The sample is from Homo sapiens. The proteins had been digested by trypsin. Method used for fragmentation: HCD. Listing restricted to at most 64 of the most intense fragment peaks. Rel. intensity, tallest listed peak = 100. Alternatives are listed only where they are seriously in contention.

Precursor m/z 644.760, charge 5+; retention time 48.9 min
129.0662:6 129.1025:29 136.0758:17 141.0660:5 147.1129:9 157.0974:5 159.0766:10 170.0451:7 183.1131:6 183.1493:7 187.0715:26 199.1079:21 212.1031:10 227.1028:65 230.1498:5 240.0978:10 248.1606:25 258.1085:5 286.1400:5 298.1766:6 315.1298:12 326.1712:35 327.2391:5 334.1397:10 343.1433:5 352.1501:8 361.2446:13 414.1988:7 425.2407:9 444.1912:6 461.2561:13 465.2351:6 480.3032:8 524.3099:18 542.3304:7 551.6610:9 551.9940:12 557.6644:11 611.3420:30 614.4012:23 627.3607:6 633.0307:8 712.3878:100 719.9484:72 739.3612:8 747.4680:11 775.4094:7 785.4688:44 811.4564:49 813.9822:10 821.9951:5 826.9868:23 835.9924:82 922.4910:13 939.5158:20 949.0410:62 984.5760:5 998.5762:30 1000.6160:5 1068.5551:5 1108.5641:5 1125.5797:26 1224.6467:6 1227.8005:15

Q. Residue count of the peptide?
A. The peptide is 29 residues long.

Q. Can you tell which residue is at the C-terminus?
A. It is lysine (K).

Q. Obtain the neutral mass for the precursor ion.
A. The expression (m/z − 1.00728) × 5 evaluates to 3218.764 Da.

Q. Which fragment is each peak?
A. y1 (147.1129); y2 (248.1606); y3 (361.2446); y4 (524.3099); y5 (611.3420); y6 (712.3878); y7 (811.4564); y8 (939.5158); y9 (1068.5551); y10 (1125.5797); y11 (1224.6467); y14(2+) (775.4094); b3 (327.2391); b11 (1227.8005); b11(2+) (614.4012); b13(2+) (719.9484); b13(3+) (480.3032); b14(2+) (785.4688); b15(2+) (835.9924); b15(3+) (557.6644); b17(2+) (949.0410); b17(3+) (633.0307); b18(2+) (998.5762); y1-H2O (129.1025); y2-H2O (230.1498); y8-NH3 (922.4910); y8-H2O(2+) (461.2561); b15-H2O(2+) (826.9868); internal VG (157.0974); internal GE-CO (159.0766); internal GE (187.0715); internal TP (199.1079); internal PN (212.1031); internal PE (227.1028); internal EQ-H2O (240.0978); internal EQ (258.1085); internal VGE (286.1400); internal GEQ (315.1298); internal PEV (326.1712); internal TSY-H2O (334.1397); internal PNM (343.1433); internal TSY (352.1501); internal VGEQ (414.1988); internal PEVV (425.2407); internal PNMT (444.1912); internal TSYL (465.2351); Y immonium (136.0758)

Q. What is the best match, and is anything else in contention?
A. KVVGKFSIRLVPNMTPEVVGEQVTSYLTK
Confidence: very high, 99%

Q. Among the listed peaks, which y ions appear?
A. y1, y2, y3, y4, y5, y6, y7, y8, y9, y10, y11 and y14.

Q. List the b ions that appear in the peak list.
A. b3, b11, b13, b14, b15, b17 and b18.

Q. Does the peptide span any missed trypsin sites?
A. It contains 3, located after K1, K5 and R9.